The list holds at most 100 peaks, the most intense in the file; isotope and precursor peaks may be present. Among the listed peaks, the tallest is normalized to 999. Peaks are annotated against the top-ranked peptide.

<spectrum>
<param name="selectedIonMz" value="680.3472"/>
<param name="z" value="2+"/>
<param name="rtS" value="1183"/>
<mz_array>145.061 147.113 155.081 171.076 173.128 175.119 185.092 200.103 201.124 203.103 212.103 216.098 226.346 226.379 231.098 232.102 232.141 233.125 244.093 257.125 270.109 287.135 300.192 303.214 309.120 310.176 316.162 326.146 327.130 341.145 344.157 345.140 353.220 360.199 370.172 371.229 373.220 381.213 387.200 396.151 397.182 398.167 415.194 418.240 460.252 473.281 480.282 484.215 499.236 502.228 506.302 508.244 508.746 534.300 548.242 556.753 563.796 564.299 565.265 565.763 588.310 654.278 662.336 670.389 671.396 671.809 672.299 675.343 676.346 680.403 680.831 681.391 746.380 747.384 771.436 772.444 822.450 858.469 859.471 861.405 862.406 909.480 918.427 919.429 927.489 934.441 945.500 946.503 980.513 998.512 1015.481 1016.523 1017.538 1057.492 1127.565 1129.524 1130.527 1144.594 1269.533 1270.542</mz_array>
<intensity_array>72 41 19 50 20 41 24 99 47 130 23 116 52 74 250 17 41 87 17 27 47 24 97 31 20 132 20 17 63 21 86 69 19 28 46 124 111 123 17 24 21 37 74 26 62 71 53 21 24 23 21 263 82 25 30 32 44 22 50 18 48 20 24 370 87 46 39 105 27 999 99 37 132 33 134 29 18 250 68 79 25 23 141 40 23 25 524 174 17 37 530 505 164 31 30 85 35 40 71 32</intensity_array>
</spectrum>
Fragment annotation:
945.500: y9
670.389: y6
858.469: y8
946.503: y9+i
771.436: y7
216.098: b3
373.220: y3
200.103: AQ internal
671.396: y6+i
344.157: b4
415.194: b5
145.061: b2
859.471: y8+i
327.130: b4-17
460.252: y4
201.124: LS internal
563.796: y11-18^2
175.119: y1
1144.594: y11
672.299: b8-18
398.167: b5-17
1127.565: y11-17
772.444: y7+i
257.125: GAQ internal
185.092: SP internal
287.135: QAS internal
502.228: b6
927.489: y9-18
564.299: y11-18^2+i
397.182: b5-18
484.215: b6-18
173.128: LS-28 internal
316.162: a4
387.200: a5
326.146: b4-18
Rank 1: SGAQASSTPLSPTR
Confidence: 99%
Calculated mass: 1358.6790 Da
Error: +0.6 ppm
Share of listed intensity explained: 33%
Bond coverage: 10 of 13
Order not shown by the fragments: S1-G2, P9-L10, P12-T13
Another precursor seems to contribute: TENPGDASDLQGR, charge 2, m/z 680.31; its peaks: b2 231.098, y2 232.141, b3 345.140, y3 360.199, y4 473.281, y5 588.310, y6 675.343, y7 746.380, y8 861.405, y9 918.427, y10 1015.481, y11 1129.524

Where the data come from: Sample species: Homo sapiens. Recorded for this sample: strain: MCF7; material: cells; extract: pan-14-3-3 immunoprecipitation. The protein sample was treated with trypsin for digestion. Fragmentation by HCD; spectra measured on Orbitrap Exploris 480.